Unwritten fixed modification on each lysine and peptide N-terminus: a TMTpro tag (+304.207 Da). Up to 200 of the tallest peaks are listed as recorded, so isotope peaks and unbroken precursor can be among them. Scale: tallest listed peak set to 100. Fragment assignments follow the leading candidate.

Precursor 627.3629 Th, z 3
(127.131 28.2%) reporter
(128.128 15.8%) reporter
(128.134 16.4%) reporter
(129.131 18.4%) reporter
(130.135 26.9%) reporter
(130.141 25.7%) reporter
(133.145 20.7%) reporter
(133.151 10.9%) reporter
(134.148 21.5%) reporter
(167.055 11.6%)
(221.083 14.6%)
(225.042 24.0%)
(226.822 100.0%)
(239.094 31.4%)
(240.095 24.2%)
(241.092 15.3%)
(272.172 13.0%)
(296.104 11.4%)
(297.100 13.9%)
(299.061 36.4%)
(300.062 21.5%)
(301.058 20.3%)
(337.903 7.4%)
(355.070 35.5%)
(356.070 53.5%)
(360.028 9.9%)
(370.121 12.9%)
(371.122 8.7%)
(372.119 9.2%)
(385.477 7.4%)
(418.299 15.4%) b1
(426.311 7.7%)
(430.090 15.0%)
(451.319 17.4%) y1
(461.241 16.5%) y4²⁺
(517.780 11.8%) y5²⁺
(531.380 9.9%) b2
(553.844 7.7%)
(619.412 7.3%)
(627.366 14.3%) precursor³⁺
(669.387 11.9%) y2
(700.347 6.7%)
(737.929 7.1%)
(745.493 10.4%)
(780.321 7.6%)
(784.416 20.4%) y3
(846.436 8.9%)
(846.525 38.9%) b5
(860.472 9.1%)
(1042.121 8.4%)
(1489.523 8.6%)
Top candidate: IISLDIHDW[+31.9898]K - strong, 90%
Formula: C74[13C]14H140N16[15N]4O24; Protein match: Putative sun protein (sun, Q6MNX6); Location: 245-254; Species: Bdellovibrio bacteriovorus

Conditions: The proteins underwent trypsin digestion. Measured on Orbitrap Fusion Lumos.